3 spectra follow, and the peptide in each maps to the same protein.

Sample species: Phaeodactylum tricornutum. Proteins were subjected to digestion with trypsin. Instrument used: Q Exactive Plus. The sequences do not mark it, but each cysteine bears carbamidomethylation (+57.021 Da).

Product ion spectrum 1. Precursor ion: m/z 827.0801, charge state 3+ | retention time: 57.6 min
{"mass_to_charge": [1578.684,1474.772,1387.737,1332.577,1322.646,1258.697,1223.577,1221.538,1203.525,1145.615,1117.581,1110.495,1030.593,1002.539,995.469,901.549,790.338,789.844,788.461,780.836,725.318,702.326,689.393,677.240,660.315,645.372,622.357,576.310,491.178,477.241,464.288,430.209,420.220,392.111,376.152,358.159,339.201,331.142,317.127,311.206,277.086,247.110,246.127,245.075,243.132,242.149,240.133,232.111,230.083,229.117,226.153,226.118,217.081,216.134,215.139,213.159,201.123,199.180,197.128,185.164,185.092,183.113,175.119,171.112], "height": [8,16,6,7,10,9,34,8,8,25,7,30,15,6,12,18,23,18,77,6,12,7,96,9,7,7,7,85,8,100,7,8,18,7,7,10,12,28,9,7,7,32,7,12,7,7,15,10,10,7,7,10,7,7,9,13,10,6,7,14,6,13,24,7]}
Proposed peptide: VM(ox)EDADLSKSEIDEIVLVGGSTR [99%]
Marked peaks: 175.119 -> y1; 183.113 -> b2-CH4SO; 185.164 -> internal IV-CO; 201.123 -> internal LS; 213.159 -> internal IV; 215.139 -> internal EI-CO; 216.134 -> internal SK; 217.081 -> internal SE; 229.117 -> internal DL; 243.132 -> internal EI; 245.075 -> internal ED; 247.110 -> b2; 277.086 -> internal M(ox)E; 358.159 -> internal EID; 376.152 -> b3; 392.111 -> internal M(ox)ED; 420.220 -> y4; 477.241 -> y5; 491.178 -> b4; 576.310 -> y6; 677.240 -> b6; 689.393 -> y7; 725.318 -> b13^2; 780.836 -> b14-H2O^2; 788.461 -> y8; 789.844 -> b14^2; 790.338 -> b7; 901.549 -> y9; 1030.593 -> y10; 1145.615 -> y11; 1203.525 -> b11-H2O; 1221.538 -> b11; 1258.697 -> y12; 1387.737 -> y13; 1474.772 -> y14; 1578.684 -> b14

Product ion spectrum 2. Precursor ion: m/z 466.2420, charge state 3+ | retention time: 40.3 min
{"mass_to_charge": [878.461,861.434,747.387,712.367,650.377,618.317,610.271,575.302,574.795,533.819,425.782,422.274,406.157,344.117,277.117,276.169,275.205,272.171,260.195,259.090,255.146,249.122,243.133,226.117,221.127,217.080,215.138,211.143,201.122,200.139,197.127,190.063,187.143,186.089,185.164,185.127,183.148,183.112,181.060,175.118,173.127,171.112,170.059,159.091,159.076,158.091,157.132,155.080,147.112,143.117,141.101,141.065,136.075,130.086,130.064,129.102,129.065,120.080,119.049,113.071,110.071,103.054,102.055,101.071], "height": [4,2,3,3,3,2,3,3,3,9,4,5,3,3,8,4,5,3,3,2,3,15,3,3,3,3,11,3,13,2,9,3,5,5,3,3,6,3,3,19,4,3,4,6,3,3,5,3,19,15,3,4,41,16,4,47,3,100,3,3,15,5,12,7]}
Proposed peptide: FEELNNDLFKK [99%]
Marked peaks: 102.055 -> immonium E; 120.080 -> immonium F; 129.102 -> y1-H2O; 130.086 -> y1-NH3; 147.112 -> y1; 249.122 -> a2; 275.205 -> y2; 277.117 -> b2; 344.117 -> internal NND; 406.157 -> b3; 422.274 -> y3; 650.377 -> y5; 747.387 -> y6-NH3; 861.434 -> y7-NH3; 878.461 -> y7

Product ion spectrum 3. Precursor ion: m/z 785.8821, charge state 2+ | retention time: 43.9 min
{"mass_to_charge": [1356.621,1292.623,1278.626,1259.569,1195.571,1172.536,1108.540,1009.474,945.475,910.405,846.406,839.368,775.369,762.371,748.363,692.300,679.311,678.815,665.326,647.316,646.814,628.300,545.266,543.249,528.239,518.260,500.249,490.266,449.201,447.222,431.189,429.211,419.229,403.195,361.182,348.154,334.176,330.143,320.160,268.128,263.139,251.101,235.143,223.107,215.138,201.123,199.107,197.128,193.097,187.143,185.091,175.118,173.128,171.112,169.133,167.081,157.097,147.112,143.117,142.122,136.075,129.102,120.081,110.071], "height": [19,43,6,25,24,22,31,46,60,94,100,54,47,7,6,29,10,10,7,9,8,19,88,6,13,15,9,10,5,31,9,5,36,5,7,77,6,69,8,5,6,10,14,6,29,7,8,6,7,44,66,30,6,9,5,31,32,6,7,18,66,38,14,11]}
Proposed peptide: ITPSYVAFM(ox)PSGER [99%]
Marked peaks: 120.081 -> immonium F; 136.075 -> immonium Y; 175.118 -> y1; 187.143 -> a2; 197.128 -> b2-H2O; 215.138 -> b2; 330.143 -> internal PSY-H2O; 334.176 -> internal YVA; 348.154 -> internal PSY; 361.182 -> y3; 431.189 -> y4-NH3; 447.222 -> internal PSYV; 449.201 -> internal TPSY; 518.260 -> internal PSYVA; 528.239 -> y5-NH3; 545.266 -> y5; 628.300 -> y6-CH4SO; 646.814 -> y12-CH4SO^2; 647.316 -> y12-CH4SO^2 M+1; 665.326 -> internal PSYVAF; 678.815 -> y12^2; 679.311 -> y12^2 M+1; 692.300 -> y6; 775.369 -> y7-CH4SO; 839.368 -> y7; 846.406 -> y8-CH4SO; 910.405 -> y8; 945.475 -> y9-CH4SO; 1009.474 -> y9; 1108.540 -> y10-CH4SO; 1172.536 -> y10; 1195.571 -> y11-CH4SO; 1259.569 -> y11; 1292.623 -> y12-CH4SO; 1356.621 -> y12

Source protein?
BiP (Q41074).

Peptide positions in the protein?
ITPSYVAFMPSGER (64-77), FEELNNDLFKK (329-339), VMEDADLSKSEIDEIVLVGGSTR (347-369).

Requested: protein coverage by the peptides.
They account for 48 of the protein's 659 residues (7%).